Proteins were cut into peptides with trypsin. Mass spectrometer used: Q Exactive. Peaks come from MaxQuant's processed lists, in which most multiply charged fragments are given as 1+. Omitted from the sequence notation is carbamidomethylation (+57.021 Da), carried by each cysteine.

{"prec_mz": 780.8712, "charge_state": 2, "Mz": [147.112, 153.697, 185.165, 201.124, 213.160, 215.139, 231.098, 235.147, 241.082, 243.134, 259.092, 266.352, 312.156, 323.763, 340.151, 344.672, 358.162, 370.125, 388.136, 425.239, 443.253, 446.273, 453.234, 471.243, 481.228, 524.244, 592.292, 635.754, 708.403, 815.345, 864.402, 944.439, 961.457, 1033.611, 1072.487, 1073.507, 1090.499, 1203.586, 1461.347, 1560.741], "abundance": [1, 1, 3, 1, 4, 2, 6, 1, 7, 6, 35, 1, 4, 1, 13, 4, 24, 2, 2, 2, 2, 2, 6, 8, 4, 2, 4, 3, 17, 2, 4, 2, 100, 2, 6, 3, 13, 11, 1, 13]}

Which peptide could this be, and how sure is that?
- EEVIEPGSQSETQK, 0.99

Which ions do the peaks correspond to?
147.112 → y1
185.165 → int(VI-CO)
213.160 → int(VI)
215.139 → int(IE-CO)
231.098 → a2
241.082 → b2-H2O
243.134 → int(IE)
259.092 → b2
340.151 → b3-H2O
358.162 → b3
453.234 → b4-H2O
471.243 → b4
481.228 → y9^2
592.292 → y5
864.402 → y8
944.439 → y9-NH3
961.457 → y9
1072.487 → y10-H2O
1090.499 → y10
1203.586 → y11
1560.741 → parent

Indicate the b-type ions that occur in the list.
b2, b3 and b4.